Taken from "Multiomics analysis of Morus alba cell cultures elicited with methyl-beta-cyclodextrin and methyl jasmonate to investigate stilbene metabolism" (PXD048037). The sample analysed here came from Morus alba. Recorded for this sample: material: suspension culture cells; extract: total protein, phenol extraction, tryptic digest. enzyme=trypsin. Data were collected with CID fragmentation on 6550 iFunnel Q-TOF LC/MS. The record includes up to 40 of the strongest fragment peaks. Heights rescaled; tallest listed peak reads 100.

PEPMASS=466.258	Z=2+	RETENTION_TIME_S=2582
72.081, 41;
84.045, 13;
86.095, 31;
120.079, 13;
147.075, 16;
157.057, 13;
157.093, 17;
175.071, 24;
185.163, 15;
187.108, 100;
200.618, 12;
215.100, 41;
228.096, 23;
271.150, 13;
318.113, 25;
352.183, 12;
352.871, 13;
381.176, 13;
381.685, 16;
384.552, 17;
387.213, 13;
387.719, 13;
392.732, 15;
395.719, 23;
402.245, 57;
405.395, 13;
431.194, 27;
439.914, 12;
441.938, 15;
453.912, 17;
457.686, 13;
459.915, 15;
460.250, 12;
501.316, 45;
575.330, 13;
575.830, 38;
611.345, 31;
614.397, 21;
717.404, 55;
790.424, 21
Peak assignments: 402.25 [y4+], 501.32 [y5+ +V], 614.40 [y6+ +I], 717.40 [y7+ +C], 215.10 [b2+ +DV], 318.11 [b3+ +C], 431.19 [b4+ +I], 187.11 [a2+], 72.08 [Imm-V], 86.10 [Imm-L/I]
Candidate: DVCIVGVAR
Est. probability: 0.95
Not ruled out: none in contention
Mods: none
Elemental formula: C39H70N12O12S
Bonds covered: 4 of 8
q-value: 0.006
Observed mass: 930.501 Da
Residues whose order the peaks leave open: D1-V2, G6-R9